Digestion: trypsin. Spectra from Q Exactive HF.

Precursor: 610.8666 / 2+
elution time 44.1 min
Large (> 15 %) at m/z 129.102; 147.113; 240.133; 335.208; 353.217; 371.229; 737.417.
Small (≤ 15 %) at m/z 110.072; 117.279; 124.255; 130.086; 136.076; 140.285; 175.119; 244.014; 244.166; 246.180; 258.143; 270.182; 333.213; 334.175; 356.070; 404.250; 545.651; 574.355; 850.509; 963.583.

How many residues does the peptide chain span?
Its length is 11 residues.

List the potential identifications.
{"EKLLYGLASVK": "very strong, 99%"}

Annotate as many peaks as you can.
129.102: y1-H2O, 240.133: b2-H2O, 737.417: y7, 371.229: b3, 147.113: y1, 353.217: b3-H2O, 333.213: y3, 850.509: y8, 574.355: y6, 130.086: y1-NH3, 404.250: y4, 258.143: b2, 963.583: y9, 136.076: Y immonium, 334.175: internal-LYG, 246.180: y2

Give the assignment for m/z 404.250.
The peak at m/z 404.250 belongs to y4, i.e. the last 4 residues (ASVK), charge 1+.

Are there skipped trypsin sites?
Number missed: 1, directly after K2.

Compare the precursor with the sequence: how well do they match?
Against the calculated m/z of 610.8661, the error is +0.8 ppm.

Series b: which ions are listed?
b2 and b3.